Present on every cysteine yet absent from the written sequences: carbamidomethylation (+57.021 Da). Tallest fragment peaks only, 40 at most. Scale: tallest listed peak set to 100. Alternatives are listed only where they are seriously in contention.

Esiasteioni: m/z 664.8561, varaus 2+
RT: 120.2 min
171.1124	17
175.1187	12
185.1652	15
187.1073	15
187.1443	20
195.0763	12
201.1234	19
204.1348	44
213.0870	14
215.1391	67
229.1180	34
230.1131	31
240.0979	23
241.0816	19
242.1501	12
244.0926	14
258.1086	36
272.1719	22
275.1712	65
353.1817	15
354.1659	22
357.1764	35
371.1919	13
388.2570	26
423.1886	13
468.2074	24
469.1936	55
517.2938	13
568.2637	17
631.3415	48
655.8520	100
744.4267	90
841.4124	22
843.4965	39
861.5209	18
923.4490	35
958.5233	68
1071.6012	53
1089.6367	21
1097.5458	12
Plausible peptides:
  QELDVLNEIAGK, 0.99
Mods: none; Theoretical neutral mass: 1327.6983 Da; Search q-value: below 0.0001; Protein's organism: Aquifex aeolicus; Observed mass: 1327.698 Da
Fragment assignments:
171.1124	17 [none]
175.1187	12 [none]
185.1652	15 [none]
187.1073	15 [y2-NH3]
187.1443	20 [none]
195.0763	12 [none]
201.1234	19 [int(LD-CO)]
204.1348	44 [y2]
213.0870	14 [none]
215.1391	67 [none]
229.1180	34 [int(LD)]
230.1131	31 [a2]
240.0979	23 [b2-H2O]
241.0816	19 [b2-NH3]
242.1501	12 [int(IAG)]
244.0926	14 [int(NE)]
258.1086	36 [b2]
272.1719	22 [none]
275.1712	65 [y3]
353.1817	15 [b3-H2O]
354.1659	22 [b3-NH3]
357.1764	35 [int(LNE)]
371.1919	13 [b3]
388.2570	26 [y4]
423.1886	13 [none]
468.2074	24 [b4-H2O]
469.1936	55 [b4-NH3]
517.2938	13 [y5]
568.2637	17 [b5-NH3]
631.3415	48 [y6]
655.8520	100 [precursor-H2O^2]
744.4267	90 [y7]
841.4124	22 [none]
843.4965	39 [y8]
861.5209	18 [none]
923.4490	35 [b8-H2O]
958.5233	68 [y9]
1071.6012	53 [y10]
1089.6367	21 [none]
1097.5458	12 [none]

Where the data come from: The sample derives from Aquifex aeolicus. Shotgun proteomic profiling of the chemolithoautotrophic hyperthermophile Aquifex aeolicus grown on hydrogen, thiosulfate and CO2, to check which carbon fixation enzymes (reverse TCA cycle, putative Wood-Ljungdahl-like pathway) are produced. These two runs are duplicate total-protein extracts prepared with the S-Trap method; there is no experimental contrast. Protease for the digest: trypsin. Recorded with HCD fragmentation (instrument: Q Exactive).